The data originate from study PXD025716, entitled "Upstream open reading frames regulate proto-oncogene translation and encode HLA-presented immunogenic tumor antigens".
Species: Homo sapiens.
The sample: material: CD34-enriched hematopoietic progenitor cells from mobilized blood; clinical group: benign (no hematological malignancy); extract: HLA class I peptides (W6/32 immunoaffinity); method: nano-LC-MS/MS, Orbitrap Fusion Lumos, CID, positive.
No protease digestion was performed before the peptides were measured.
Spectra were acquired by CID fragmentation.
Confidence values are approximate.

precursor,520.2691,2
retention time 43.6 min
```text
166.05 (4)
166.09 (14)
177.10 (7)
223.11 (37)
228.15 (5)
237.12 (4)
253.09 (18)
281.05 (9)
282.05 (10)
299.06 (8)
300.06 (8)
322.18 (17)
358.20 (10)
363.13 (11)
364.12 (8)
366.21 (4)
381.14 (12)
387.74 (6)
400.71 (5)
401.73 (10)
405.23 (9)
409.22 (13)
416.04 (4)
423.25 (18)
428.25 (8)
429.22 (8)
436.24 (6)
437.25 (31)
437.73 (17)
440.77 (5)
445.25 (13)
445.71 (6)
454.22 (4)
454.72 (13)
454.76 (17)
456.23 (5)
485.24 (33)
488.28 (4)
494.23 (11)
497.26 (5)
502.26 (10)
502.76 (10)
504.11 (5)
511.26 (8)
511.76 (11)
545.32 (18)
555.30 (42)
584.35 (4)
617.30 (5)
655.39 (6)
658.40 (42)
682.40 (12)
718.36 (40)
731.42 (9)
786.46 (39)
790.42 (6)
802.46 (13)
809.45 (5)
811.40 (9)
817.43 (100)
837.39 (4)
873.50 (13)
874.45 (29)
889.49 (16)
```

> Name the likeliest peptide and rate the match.
NRANVYVGF, very high, 99%

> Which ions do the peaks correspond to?
817.43 -> b(7)+; 555.30 -> b(5)+; 718.36 -> b(6)+; 223.11 -> y(2)+; 485.24 -> y(4)+; 874.45 -> b(8)+; 437.73 -> b(8)++; 322.18 -> y(3)+; 166.09 -> y(1)+; 409.22 -> b(7)++; 429.22 -> b(8)-NH3++; 511.26 -> parent-H2O++; 400.71 -> b(7)-NH3++; 228.15 -> internal RA; 456.23 -> b(4)+
Probable second peptide in the scan: LRFQSSAVM [z=2] - 494.23 -> y(5)+; 545.32 -> b(4)+; 790.42 -> b(7)+; 889.49 -> b(8)+